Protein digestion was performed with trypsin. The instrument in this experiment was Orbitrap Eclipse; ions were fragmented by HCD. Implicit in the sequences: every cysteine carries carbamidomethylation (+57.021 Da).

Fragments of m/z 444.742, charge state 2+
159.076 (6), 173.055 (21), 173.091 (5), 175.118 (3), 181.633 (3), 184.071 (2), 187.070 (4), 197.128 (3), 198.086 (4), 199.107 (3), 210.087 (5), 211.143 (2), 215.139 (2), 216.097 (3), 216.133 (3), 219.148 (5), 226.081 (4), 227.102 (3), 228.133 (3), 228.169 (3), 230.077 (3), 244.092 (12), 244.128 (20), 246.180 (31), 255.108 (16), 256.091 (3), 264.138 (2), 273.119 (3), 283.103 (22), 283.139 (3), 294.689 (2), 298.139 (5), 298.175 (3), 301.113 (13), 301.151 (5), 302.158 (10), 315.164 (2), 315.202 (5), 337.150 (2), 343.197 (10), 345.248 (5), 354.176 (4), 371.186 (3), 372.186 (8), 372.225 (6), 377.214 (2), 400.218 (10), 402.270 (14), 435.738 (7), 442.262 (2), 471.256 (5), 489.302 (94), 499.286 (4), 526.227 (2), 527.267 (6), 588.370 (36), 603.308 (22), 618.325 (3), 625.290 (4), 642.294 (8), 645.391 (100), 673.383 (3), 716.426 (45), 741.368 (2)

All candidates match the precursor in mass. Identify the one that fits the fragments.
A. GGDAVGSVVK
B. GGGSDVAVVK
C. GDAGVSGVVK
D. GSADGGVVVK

Chosen: C (GDAGVSGVVK).

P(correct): 99%
Annotation:
159.076  int DA-CO
173.055  b2
187.070  int DA
216.097  a3
226.081  b3-H2O
228.133  int AGV
228.169  y2-H2O
244.092  b3
244.128  int GVS
246.180  y2
273.119  a4
283.103  b4-H2O
294.689  y6++
301.113  b4
301.151  int GVSG
315.164  int AGVS
343.197  int VSGV
345.248  y3
402.270  y4
435.738  prec-H2O++
489.302  y5
526.227  b7-H2O
588.370  y6
625.290  b8-H2O
645.391  y7
716.426  y8